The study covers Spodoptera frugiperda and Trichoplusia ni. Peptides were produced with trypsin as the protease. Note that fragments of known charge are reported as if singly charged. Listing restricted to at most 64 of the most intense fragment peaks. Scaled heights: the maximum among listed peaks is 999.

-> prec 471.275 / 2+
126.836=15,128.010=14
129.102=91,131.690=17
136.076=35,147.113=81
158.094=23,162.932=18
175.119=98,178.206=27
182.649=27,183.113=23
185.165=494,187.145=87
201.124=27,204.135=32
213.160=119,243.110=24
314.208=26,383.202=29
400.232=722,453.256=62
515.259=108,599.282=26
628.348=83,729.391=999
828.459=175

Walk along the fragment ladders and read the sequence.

For the precursor at m/z 471.275 in charge state 2+, the neutral mass is 940.535 Da.

y ladder, starting at 19.018 for water plus a proton, read from the C-terminus:
y1 175.119: +156.101 = R
y3 400.232: +225.113 = a gap (could be P + Q, in either order)
y4 515.259: +115.027 = D
y5 628.348: +113.089 = L/I
y6 729.391: +101.043 = T
y7 828.459: +99.068 = V
Last y -> MH+ (whole peptide): 113.08 = L/I

With a proton (1.007) as the starting point, the b ladder from the N-terminus reads:
b2 213.160: +212.153 = a gap (could be L/I + V, in either order)
b3 314.208: +101.048 = T

The steps fix LVTLD[gap 225.113]R, where a mass stands for residues that they leave open. I and L are not distinguished.

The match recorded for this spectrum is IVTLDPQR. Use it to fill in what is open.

225.113 = PQ (calculated 225.111)
Its calculated mass is 940.534 Da, and the precursor gives 940.535.

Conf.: confident
Assigned peaks:
mz,ion
175.119,y1
400.232,y3
515.259,y4
628.348,y5
729.391,y6
828.459,y7
213.160,b2
314.208,b3
158.094,y1-NH3
383.202,y3-NH3
185.165,a2
183.113,internal VT-H2O
201.124,internal VT